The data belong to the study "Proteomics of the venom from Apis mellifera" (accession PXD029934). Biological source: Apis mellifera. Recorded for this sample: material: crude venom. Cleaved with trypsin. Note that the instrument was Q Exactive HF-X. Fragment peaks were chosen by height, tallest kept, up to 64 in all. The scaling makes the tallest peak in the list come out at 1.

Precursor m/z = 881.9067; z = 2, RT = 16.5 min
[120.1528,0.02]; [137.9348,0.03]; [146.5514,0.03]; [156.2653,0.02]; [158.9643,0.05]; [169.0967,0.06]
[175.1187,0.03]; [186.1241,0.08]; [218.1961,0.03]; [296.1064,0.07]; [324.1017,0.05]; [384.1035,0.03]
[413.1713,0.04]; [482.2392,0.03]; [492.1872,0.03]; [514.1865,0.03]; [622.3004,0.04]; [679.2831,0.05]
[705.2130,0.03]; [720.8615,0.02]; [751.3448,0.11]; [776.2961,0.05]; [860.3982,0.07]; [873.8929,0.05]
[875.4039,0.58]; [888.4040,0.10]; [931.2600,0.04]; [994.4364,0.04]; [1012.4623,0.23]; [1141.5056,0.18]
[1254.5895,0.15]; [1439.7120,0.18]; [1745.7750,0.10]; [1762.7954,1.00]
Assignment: C[+57.0215]YK[+57.0215]LEHPVTGC[+57.0215]GER (good)
PTMs: carbamidomethylation on C1, carbamidomethylation on K3 and carbamidomethylation on C11
Precursor error: +3.5 ppm
Fragment annotation: 1762.7954 [precursor], 875.4039 [y8], 1012.4623 [y9], 1141.5056 [y10], 1439.7120 [y12], 1254.5895 [y11], 751.3448 [b5], 888.4040 [b6], 296.1064 [a2], 324.1017 [b2], 679.2831 [y6], 622.3004 [b4], 492.1872 [b3-NH3], 175.1187 [y1]